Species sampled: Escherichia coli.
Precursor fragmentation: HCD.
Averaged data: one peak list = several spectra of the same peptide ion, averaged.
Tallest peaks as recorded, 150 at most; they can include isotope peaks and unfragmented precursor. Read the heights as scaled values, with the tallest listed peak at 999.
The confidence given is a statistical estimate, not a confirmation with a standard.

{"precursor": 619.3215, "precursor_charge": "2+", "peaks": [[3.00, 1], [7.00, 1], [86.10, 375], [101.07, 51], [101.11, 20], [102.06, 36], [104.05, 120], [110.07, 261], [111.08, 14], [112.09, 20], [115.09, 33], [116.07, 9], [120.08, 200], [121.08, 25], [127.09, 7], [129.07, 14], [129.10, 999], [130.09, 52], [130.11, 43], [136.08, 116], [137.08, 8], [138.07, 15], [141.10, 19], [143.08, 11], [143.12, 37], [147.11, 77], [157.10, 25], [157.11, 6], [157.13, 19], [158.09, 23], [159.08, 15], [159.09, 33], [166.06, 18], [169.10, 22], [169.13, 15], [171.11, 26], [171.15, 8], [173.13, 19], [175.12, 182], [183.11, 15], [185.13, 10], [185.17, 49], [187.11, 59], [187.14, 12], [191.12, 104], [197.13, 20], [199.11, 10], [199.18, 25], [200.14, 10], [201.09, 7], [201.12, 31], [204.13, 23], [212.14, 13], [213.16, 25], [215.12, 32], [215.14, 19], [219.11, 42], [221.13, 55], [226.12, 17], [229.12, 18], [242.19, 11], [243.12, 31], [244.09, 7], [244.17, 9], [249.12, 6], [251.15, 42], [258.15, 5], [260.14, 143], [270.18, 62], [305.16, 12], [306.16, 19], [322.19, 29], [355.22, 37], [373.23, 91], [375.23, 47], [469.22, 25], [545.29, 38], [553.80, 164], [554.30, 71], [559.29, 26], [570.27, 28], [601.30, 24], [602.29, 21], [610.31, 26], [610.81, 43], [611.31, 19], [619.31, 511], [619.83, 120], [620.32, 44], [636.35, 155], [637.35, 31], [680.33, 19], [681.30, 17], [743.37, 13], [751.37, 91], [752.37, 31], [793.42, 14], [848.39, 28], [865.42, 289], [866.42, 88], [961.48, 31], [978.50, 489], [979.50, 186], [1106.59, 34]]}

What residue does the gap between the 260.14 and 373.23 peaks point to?
The spacing of 113.09 matches leucine or isoleucine (L/I), whose residue mass is 113.08.

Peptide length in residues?
Number of residues: 10.

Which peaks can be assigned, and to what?
619.31: precursor++
978.50: y8+
86.10: immonium L/I
865.42: y7+
120.08: immonium F
979.50: y8+ isotope
175.12: y1+
553.80: y9++
636.35: y5+
260.14: b2+
104.05: immonium M
619.83: precursor++ isotope
373.23: b3+
751.37: y6+
866.42: y7+ isotope
554.30: y9++ isotope
620.32: precursor++ 2nd isotope
610.81: precursor-NH3++
545.29: y9-NH3++
355.22: b3-H2O+
1106.59: y9+
961.48: y8-NH3+
752.37: y6+ isotope
243.12: b2-NH3+
637.35: y5+ isotope
322.19: y2+
848.39: y7-NH3+
610.31: precursor-H2O++
121.08: immonium F isotope
158.09: y1-NH3+
602.29: b5+
112.09: immonium R-NH3
101.11: immonium K
611.31: precursor-NH3++ isotope
305.16: y2-NH3+
242.19: int(KL)
157.11: y1-H2O+

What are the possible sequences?
1) MKLNDSNLFR | 99%

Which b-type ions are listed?
b2, b3 and b5.